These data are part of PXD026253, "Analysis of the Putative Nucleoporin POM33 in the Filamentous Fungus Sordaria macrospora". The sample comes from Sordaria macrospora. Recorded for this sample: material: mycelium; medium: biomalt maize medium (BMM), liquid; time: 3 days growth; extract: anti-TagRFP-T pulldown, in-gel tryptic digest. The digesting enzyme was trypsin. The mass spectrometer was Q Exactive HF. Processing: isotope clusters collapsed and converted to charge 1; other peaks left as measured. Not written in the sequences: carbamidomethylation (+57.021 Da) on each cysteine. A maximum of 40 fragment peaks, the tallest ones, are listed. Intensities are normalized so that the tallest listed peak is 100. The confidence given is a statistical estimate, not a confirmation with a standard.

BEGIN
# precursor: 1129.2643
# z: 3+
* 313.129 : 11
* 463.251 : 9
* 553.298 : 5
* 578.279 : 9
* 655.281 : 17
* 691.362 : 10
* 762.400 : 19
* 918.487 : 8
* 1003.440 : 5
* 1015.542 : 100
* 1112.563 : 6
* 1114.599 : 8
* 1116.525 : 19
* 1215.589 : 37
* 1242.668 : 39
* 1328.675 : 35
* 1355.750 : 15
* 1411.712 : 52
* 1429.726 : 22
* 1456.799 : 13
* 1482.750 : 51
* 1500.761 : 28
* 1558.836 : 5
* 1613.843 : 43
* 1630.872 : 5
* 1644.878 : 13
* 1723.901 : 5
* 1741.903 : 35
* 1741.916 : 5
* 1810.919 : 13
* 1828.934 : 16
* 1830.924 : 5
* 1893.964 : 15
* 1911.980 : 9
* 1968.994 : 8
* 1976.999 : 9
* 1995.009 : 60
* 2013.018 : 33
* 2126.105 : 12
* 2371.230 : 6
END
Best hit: (+27.99)-HFINDPNHLVLTALQSTTLLNPGVALDTTNK
Estimated probability: 85%
Mods: formylation on the N-terminus
Mass error: +1.0 ppm
Share of listed intensity explained: 85%
Bonds covered: 20 of 30
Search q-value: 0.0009
Protein: Dihydroxyacetone kinase (SMACR_02626, A0A8S9A4M4)
Location: 5-35
Explained peaks:
b2: 313.129
y4: 463.251
int(PGVALD): 553.298
y5: 578.279
b5: 655.281
y6: 691.362
y7: 762.400
y9: 918.487
b8: 1003.440
y10: 1015.542
y11-NH3: 1112.563
b9: 1116.525
b10: 1215.589
y12: 1242.668
b11: 1328.675
y13: 1355.750
b12-H2O: 1411.712
b12: 1429.726
y14: 1456.799
b13-H2O: 1482.750
b13: 1500.761
b14: 1613.843
y16: 1644.878
b15-H2O: 1723.901
b15: 1741.903
b16-H2O: 1810.919
b16: 1828.934
b17-H2O: 1911.980
b18-H2O: 2013.018
b19-H2O: 2126.105
b21: 2371.230